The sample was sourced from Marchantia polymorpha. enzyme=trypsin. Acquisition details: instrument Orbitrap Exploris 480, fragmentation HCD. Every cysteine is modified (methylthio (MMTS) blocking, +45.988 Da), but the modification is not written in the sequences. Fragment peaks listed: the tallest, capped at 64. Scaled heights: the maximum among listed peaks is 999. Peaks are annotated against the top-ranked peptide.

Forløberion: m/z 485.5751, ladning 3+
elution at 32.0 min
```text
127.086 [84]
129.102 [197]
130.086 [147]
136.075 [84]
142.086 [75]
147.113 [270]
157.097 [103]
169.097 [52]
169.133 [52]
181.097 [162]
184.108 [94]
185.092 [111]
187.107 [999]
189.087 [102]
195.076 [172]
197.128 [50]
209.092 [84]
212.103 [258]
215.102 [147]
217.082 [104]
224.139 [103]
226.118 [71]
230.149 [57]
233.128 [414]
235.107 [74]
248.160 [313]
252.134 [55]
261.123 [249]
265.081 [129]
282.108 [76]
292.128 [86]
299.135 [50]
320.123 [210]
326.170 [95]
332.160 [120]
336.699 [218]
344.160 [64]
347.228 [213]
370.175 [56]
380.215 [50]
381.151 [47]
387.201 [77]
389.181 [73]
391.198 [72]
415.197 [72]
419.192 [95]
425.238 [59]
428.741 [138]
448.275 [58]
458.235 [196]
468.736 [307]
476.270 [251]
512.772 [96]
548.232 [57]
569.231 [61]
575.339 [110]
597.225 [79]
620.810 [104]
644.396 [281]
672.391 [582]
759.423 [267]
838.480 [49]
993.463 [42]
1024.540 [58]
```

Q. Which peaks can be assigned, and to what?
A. 147.113 (y1 +K); 248.160 (y2 +T); 347.228 (y3 +V); 448.275 (y4 +T); 644.396 (y6 +PV); 838.480 (y8 +GH); 1024.540 (y10 +GE); 512.772 (y10 2+); 620.810 (y12 2+ +SE); 215.102 (b2 +DV); 129.102 (y1-H2O); 130.086 (y1-NH3); 230.149 (y2-H2O); 187.107 (a2); 381.151 (internal GEGH)

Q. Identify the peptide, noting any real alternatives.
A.
* DVSEGEGHPVTVTK - confident, 99%
Likely also present: NPSPVEVTK (2+), giving 212.103 (b2); 299.135 (b3); 476.270 (y4); 575.339 (y5); 672.391 (y6); 759.423 (y7)